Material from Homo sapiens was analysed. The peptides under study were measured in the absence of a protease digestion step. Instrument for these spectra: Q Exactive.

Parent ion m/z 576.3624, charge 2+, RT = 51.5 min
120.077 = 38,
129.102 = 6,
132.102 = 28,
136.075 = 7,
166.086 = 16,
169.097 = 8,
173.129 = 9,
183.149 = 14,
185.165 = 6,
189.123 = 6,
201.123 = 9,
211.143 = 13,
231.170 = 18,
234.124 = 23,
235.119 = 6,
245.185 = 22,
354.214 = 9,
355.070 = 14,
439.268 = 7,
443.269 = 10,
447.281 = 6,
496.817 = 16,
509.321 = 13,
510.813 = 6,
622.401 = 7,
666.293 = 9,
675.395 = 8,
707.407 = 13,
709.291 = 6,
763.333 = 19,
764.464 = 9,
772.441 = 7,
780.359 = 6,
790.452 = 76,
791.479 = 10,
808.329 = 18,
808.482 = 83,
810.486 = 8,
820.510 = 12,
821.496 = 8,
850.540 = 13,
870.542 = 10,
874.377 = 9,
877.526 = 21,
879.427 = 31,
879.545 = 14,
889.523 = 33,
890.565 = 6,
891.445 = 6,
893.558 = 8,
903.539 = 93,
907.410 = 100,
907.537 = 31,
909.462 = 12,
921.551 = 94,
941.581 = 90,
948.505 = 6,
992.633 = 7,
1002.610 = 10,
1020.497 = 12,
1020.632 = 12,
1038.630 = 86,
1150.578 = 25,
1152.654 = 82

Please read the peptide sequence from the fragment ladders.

Precursor m/z 576.3624, charge 2+, neutral mass 1150.710 Da.

y ladder as read from the C-terminus, with water plus a proton (19.018) as the base:
y1 132.102: +113.084 = L/I
y2 231.170: +99.068 = V
y 870.542: +639.372 = an unread stretch
y 941.581: +71.039 = A
y 1038.630: +97.049 = P
Mass difference, last y ion to MH+: 113.09 = L/I

Reading from the N-terminal end, the b series starts at a proton (1.007):
b2 211.143: +210.136 = possibly L/I + P
b 509.321: +298.178 = an unread stretch
b 622.401: +113.080 = L/I
b 820.510: +198.109 = possibly P + T
b 921.551: +101.041 = T
b 1020.632: +99.081 = V
Going from the last b ion to the whole peptide (MH+ minus water): 113.07 = L/I

Between the cleavages of b 509.321 and y 870.542, by the precursor mass: 227.14 = possibly A + R, or L/I + N, or Q + V

Together the steps give LPA<gap 227.14>L<gap 198.109>TVL, with each open stretch written as its mass. L is written for L/I.

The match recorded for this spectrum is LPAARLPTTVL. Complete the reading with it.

AR accounts for the 227.14 gap (calc. 227.138).
PT accounts for the 198.109 gap (calc. 198.100).
Calculated mass 1150.707 Da; observed 1150.710 Da.

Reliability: confident, 99%
Marked peaks: 132.102: y_1, 183.149: a_2, 211.143: b_2, 231.170: y_2, 509.321: b_5, 510.813: b_10 2+, 622.401: b_6, 820.510: b_8, 870.542: y_8, 893.558: a_9, 903.539: b_9-H2O, 921.551: b_9, 941.581: y_9, 1002.610: b_10-H2O, 1020.632: b_10, 1038.630: y_10